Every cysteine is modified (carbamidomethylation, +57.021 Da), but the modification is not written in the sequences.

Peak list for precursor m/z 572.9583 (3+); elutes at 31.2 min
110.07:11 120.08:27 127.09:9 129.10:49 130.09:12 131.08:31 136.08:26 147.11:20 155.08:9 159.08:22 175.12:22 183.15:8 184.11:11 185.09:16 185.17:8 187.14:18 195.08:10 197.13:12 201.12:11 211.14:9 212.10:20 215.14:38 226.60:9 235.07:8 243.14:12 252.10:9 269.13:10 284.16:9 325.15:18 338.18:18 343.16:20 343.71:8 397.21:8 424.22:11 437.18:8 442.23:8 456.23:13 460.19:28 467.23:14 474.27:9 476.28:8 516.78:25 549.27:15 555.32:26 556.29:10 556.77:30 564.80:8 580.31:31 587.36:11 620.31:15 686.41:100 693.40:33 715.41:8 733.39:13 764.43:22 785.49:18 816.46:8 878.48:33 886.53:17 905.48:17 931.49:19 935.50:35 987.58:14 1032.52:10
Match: GAGQVSEIQINGSPMTK
Posterior probability: 30%
Lower-ranked matches: KANDPASVQAKGDGETK with an M+1 precursor [5%]
Measured neutral mass: 1715.853 Da
Peak annotations (top candidate):
* 147.11 = y1
* 620.31 = y6
* 424.22 = y8++
* 129.10 = y1-H2O
* 130.09 = y1-NH3

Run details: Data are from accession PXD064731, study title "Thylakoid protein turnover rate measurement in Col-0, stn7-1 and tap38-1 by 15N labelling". Taxonomy: Arabidopsis thaliana. Recorded for this sample: strain: Col-0; genotype: wild type; treatment: 15N metabolic labelling. Digestion was done with trypsin. These are HCD spectra acquired on Orbitrap Exploris 240.